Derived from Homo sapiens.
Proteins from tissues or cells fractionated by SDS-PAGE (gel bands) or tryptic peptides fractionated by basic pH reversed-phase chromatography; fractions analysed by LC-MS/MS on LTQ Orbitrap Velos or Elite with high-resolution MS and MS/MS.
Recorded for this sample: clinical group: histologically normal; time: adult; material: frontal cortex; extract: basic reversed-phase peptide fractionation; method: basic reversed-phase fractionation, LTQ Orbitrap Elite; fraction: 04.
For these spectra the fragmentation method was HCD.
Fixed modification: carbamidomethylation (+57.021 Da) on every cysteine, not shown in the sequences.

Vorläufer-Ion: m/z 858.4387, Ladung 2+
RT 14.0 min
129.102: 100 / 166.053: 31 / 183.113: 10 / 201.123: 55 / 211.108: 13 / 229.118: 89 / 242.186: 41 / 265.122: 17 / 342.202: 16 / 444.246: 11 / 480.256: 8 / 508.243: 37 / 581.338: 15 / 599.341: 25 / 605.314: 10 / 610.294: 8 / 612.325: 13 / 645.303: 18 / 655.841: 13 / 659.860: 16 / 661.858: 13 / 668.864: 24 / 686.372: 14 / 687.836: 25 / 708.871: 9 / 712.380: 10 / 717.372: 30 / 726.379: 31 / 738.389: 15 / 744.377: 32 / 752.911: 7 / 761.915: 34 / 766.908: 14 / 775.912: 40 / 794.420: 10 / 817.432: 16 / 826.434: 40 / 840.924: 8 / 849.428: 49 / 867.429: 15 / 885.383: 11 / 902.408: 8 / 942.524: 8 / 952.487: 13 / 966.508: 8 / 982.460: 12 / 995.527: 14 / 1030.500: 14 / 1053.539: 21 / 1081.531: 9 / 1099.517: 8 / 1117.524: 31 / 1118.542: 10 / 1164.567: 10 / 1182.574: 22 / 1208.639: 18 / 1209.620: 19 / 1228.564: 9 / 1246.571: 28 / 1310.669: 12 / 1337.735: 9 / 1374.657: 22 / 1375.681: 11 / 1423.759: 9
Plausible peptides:
- EVIKESKQEHKDVM[+15.9949] (confident)
Modifications: oxidation on M14
Elemental formula: C72H122N20O26S
Calculated monoisotopic mass: 1714.8560 Da
Explained intensity: 69%
Protein: Glial fibrillary acidic protein (GFAP, P14136)
Protein positions: 419-432
Precursor neutral mass: 1714.863 Da
Residues whose order the peaks leave open: E1-V2
Assignments: 166.053 -> y1; 201.123 -> a2; 211.108 -> b2-H2O; 229.118 -> b2; 242.186 -> internal IK; 265.122 -> y2; 342.202 -> b3; 444.246 -> y4-CH4SO; 480.256 -> internal HKDV; 508.243 -> y4; 599.341 -> b5; 645.303 -> y5; 655.841 -> y11-CH4SO++; 659.860 -> b11-H2O++; 668.864 -> b11++; 686.372 -> b6; 687.836 -> y11++; 712.380 -> y12-CH4SO++; 717.372 -> b12-H2O++; 726.379 -> b12++; 744.377 -> y12++; 766.908 -> b13-H2O++; 775.912 -> b13++; 826.434 -> parent-CH4SO++; 849.428 -> parent-H2O++; 885.383 -> y7-NH3; 902.408 -> y7; 942.524 -> b8; 1030.500 -> y8; 1053.539 -> y9-CH4SO; 1099.517 -> y9-H2O; 1117.524 -> y9; 1182.574 -> y10-CH4SO; 1228.564 -> y10-H2O; 1246.571 -> y10; 1310.669 -> y11-CH4SO; 1374.657 -> y11; 1423.759 -> y12-CH4SO